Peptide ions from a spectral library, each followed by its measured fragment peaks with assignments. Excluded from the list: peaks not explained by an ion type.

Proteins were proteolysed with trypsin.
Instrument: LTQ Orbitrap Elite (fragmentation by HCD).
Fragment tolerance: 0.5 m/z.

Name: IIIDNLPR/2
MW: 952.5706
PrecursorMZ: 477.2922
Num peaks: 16
175.16 4 y(1)
199.16 73 a(2)
227.23 25 b(2)
255.17 5 y(2)-NH3
272.16 6 y(2)
364.35 3 y(6)^2+
385.26 3 y(3)
499.33 25 y(4)
500.33 5 y(4) isotope
614.36 32 y(5)
615.40 8 y(5) isotope
710.44 3 y(6)-NH3
727.46 100 y(6)
728.43 39 y(6) isotope
840.57 15 y(7)
841.54 5 y(7) isotope
Match confidence: 99%

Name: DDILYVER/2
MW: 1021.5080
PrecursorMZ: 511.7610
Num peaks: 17
136.03 5 imm(Y)
175.09 14 y(1)
203.06 9 a(2)
231.07 23 b(2)
287.23 3 y(2)-NH3
304.21 6 y(2)
316.17 8 a(3)
344.18 26 b(3)
403.26 24 y(3)
457.22 6 b(4)
502.94 3 p-H2O^2+
566.35 99 y(4)
567.33 23 y(4) isotope
679.39 100 y(5)
680.36 32 y(5) isotope
792.50 17 y(6)
793.49 6 y(6) isotope
Match confidence: 99%

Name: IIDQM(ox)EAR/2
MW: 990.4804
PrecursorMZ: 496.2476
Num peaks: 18
175.13 7 y(1)
199.17 84 a(2)
227.15 19 b(2)
246.14 8 y(2)
325.83 4 y(5)^2+
342.18 5 b(3)
375.14 7 y(3)
383.24 4 y(6)^2+
487.40 7 p-H2O^2+
522.25 8 y(4)
633.35 4 y(5)-NH3
650.28 16 y(5)
651.26 5 y(5) isotope
748.37 4 y(6)-NH3
765.35 100 y(6)
766.32 27 y(6) isotope
878.42 19 y(7)
879.40 10 y(7) isotope
Match confidence: 99%

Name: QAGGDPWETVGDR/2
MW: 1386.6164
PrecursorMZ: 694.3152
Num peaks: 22
172.06 13 a(2)
175.08 11 y(1)
182.17 9 b(2)-H2O
183.00 9 b(2)-NH3
200.16 8 b(2)
296.19 6 b(4)-H2O
297.09 10 b(4)-NH3
347.19 19 y(3)
411.15 39 b(5)-H2O
446.20 10 y(4)
471.28 8 y(8)-H2O^2+
547.36 23 y(5)
548.37 7 y(5) isotope
676.41 36 y(6)
677.41 7 y(6) isotope
685.59 56 p-H2O^2+
862.52 13 y(7)
863.49 6 y(7) isotope
959.53 100 y(8)
960.49 38 y(8) isotope
1188.61 18 y(11)
1189.70 8 y(11) isotope
Match confidence: 99%

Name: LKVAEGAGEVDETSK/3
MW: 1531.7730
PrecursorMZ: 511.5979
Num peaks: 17
147.09 29 y(1)
234.14 18 y(2)
242.23 15 b(2)
335.17 32 y(3)
428.27 19 b(9)^2+
464.22 28 y(4)
579.26 100 y(5)
580.23 41 y(5) isotope
598.39 17 b(6)
669.40 20 b(7)
678.41 85 y(6)
679.41 43 y(6) isotope
726.47 21 b(8)
855.45 33 b(9)
856.50 18 b(9) isotope
864.41 39 y(8)
865.45 22 y(8) isotope
Match confidence: 99%